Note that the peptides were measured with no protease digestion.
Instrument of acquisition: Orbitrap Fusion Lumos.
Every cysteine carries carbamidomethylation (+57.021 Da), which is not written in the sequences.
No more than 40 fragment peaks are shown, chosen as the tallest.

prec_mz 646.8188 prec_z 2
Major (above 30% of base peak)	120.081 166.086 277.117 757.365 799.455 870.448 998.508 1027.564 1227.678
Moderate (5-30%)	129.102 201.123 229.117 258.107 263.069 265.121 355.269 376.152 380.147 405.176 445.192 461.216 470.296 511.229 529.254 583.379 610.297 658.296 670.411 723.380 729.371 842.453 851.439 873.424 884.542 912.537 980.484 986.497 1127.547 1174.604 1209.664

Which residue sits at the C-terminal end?
F = phenylalanine.

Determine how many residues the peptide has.
Residue count: 10.

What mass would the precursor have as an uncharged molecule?
Multiplying (m/z − 1.00728) by 2 gives a neutral mass of 1291.623 Da.

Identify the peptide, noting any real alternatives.
1. FPFHEVIQEF (confidence 99%)

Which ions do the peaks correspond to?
{"120.081": "Imm-F", "166.086": "y1", "201.123": "int(EV-CO)", "229.117": "int(EV)", "258.107": "int(QE)", "277.117": "y2-H2O", "405.176": "y3-H2O", "511.229": "int(PFHE)", "529.254": "b4", "610.297": "int(PFHEV)", "658.296": "b5", "723.380": "int(PFHEVI)", "729.371": "a6", "757.365": "b6", "842.453": "a7", "870.448": "b7", "998.508": "b8", "1127.547": "b9"}

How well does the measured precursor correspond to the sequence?
By calculation the m/z is 646.8191, which means an error of -0.5 ppm.

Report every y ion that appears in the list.
y1.